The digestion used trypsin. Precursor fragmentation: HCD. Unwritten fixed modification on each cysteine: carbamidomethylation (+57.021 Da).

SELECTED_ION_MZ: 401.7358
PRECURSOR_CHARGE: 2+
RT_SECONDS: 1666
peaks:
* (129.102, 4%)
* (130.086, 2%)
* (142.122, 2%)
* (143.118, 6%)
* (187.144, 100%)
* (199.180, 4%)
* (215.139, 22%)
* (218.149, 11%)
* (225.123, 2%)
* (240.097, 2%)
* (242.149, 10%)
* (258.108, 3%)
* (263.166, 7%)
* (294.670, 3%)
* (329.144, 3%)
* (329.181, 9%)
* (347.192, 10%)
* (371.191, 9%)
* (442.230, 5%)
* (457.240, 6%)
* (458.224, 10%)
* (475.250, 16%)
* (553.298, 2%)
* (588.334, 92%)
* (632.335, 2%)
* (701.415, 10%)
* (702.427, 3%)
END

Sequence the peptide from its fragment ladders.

The precursor ion at m/z 401.7358 carries charge 2+, so its neutral mass is 801.457 Da.

Stepping through the y ions from the C-terminus, beginning from water plus a proton (19.018):
y2 218.149: +199.131 = maybe A + K; order not shown
y3 347.192: +129.043 = E
y4 475.250: +128.058 = Q
y5 588.334: +113.084 = L/I
y6 701.415: +113.081 = L/I
From the final y ion to the full peptide (MH+): 101.05 = T

The steps fix TLLQE{199.131}, where a mass stands for residues that they leave open. Each L may be isoleucine.

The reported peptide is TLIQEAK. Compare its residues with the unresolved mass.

- AK: calculated 199.132, observed 199.131
Peptide mass: 801.460 Da (calculated).

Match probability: 98%
Assignments: y(2) +AK = 218.149, y(3) +E = 347.192, y(4) +Q = 475.250, y(5) +I = 588.334, y(5)++ = 294.670, y(6) +L = 701.415, b(2) +TL = 215.139, y(1)-H2O = 129.102, y(1)-NH3 = 130.086, y(3)-H2O = 329.181, y(4)-H2O = 457.240, y(4)-NH3 = 458.224, a(2) = 187.144, internal QE-H2O = 240.097, internal IQ = 242.149, internal QE = 258.108, internal QEA = 329.144, internal IQE = 371.191, internal IQEA = 442.230